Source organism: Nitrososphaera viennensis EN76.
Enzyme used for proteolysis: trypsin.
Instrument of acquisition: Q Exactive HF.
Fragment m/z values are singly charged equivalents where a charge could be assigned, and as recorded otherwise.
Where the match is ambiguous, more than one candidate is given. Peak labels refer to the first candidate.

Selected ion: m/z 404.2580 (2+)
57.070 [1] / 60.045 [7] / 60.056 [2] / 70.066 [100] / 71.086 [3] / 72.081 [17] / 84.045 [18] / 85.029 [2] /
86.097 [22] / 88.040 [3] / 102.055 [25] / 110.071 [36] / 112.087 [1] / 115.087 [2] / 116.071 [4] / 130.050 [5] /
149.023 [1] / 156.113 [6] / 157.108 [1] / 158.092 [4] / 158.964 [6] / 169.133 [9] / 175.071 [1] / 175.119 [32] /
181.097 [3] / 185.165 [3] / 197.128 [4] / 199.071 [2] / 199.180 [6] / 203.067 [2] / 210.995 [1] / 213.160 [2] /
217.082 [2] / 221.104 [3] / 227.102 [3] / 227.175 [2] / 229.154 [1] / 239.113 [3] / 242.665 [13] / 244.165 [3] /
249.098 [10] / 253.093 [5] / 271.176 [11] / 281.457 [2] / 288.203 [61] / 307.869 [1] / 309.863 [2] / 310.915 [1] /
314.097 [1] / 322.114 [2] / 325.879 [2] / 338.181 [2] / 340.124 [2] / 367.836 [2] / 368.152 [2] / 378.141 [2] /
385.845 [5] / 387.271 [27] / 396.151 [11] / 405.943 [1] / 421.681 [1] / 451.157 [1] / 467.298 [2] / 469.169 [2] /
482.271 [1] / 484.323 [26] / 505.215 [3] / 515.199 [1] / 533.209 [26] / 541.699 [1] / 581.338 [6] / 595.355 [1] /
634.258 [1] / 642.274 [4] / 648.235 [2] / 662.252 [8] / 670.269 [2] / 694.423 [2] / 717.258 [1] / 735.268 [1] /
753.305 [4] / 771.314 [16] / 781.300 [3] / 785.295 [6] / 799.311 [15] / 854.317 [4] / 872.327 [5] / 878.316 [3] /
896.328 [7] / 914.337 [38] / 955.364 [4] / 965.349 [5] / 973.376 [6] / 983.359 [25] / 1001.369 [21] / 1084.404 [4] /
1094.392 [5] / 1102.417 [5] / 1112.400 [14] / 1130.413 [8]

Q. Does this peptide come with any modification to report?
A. No modification to report.

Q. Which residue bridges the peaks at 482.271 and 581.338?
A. Observed difference: 99.067. Matching residue: valine (V). Residue mass: 99.068.

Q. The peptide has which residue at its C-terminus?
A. Lysine, K.

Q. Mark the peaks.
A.
70.066 imm P
72.081 imm V
86.097 imm L/I
110.071 imm H
199.180 a2
227.175 b2
244.165 y2
338.181 VTH internal
482.271 y4
581.338 y5
694.423 y6

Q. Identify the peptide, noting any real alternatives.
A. LLVTHPK
Confidence: strong

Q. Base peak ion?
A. m/z 70.066 is identified as imm P, representing the immonium ion of proline.

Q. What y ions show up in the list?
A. y2, y4, y5 and y6.

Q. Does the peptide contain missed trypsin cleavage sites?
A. It has none.